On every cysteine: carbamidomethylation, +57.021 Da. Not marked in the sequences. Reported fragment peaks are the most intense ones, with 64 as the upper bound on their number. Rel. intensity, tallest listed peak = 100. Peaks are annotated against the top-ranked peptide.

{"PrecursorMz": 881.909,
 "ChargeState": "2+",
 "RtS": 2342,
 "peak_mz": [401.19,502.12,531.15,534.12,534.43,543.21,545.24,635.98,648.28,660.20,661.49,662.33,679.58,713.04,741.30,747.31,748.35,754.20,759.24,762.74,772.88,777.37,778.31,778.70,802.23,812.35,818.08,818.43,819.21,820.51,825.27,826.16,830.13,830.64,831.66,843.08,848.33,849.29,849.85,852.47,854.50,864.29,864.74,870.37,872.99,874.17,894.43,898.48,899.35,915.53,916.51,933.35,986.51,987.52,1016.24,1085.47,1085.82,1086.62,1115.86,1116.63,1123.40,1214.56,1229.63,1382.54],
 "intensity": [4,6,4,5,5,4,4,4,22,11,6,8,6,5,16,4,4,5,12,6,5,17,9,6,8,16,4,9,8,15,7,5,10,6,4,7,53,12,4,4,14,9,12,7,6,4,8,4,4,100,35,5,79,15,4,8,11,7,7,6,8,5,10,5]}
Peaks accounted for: 648.28: y6+ | 747.31: y7+ +V | 818.43: y8+ +A | 915.53: y9+ +P | 986.51: y10+ +A | 1214.56: y12+ +EV | 777.37: b8+ | 848.33: b9+ +A | 1229.63: b13+ | 898.48: y9-NH3+ | 531.15: b6-H2O+ | 660.20: b7-H2O+ | 759.24: b8-H2O+ | 872.99: prec-H2O++ | 778.31: b8+ isotope | 849.29: b9+ isotope | 916.51: y9+ isotope | 987.52: y10+ isotope
Best match: DSSSTAEVAPAVNGSQSR - good, 90%
Formula: C69H115N23O31; Theoretical neutral mass: 1761.8129 Da; Matched intensity: 56%; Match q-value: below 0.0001; Organism: Prymnesium parvum; Observed mass: 1761.803 Da

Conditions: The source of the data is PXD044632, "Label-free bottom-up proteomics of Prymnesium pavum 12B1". Sample origin: Prymnesium parvum. Conditions of this sample: strain: 12B1; material: lyophilized cell pellet; extract: tryptic peptides (urea/SDS lysate). Enzyme: trypsin. Fragmentation was carried out by CID, with Orbitrap Fusion as the instrument. MS2 resolution: low (0.5 m/z tolerance).